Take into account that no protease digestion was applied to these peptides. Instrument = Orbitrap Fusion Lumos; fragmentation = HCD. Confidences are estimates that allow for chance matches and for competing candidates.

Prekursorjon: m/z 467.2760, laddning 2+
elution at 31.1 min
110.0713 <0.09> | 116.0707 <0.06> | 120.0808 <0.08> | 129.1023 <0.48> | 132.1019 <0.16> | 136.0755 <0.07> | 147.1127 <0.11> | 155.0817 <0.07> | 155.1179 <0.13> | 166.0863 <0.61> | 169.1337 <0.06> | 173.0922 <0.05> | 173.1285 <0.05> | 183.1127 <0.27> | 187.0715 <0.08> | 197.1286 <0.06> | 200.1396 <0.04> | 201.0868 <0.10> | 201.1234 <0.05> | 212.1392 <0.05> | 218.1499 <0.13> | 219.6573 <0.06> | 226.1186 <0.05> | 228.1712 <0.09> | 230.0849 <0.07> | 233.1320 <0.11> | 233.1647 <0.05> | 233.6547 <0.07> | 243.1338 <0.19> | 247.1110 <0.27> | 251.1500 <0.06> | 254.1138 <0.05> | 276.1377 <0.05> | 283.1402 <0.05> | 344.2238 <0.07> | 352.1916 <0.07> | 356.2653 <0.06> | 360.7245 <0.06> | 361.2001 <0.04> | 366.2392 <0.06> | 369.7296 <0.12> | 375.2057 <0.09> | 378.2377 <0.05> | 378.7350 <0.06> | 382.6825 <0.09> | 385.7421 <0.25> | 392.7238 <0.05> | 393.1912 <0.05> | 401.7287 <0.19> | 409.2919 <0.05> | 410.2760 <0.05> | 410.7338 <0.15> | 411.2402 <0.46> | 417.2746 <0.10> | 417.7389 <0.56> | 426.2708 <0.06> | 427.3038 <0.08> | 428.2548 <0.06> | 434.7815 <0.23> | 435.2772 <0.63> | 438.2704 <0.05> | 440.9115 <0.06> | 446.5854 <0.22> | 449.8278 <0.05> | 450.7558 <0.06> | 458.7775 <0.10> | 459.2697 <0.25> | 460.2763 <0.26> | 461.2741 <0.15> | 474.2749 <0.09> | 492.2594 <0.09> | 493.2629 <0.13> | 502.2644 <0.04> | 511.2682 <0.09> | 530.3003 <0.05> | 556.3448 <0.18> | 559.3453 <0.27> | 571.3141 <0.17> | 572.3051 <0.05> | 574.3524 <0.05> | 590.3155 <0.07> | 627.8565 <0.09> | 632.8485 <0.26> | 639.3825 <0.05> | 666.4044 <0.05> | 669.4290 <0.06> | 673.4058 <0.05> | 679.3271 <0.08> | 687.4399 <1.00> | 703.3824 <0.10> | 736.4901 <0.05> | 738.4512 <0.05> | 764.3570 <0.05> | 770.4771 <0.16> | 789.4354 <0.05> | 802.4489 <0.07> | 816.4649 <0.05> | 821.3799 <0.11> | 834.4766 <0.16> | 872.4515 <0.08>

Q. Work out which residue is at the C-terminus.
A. L/I, that is, leucine or isoleucine.

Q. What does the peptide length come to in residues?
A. 8 residues.

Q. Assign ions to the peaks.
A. y6 (687.44), precursor-CH4SO++ (435.28), y7++ (417.74), y5 (559.35), b2 (247.11), b2-CH4SO (183.11), y4 (460.28), y7-CH4SO++ (385.74), y2-H2O (243.13), b7++ (401.73), y7-CH4SO (770.48), y7 (834.48), y1 (132.10), b3 (375.21), b4 (474.27), internal-KVKA (427.30), b7 (802.45), y6++ (344.22), internal-KVK (356.27), y6-H2O (669.43), b7-CH4SO (738.45), b7-H2O++ (392.72), b6 (673.41), b4-CH4SO (410.28), y7-H2O (816.46)

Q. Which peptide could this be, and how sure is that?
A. VM(+15.99)KVKAEL [confident]

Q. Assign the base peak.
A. m/z 687.4399 corresponds to y6, i.e. the last 6 residues (KVKAEL), charge 1+.

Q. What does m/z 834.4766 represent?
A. m/z 834.4766 is assigned as y7, that is, the last 7 residues (MKVKAEL), charge 1+.

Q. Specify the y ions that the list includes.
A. y1, y4, y5, y6 and y7.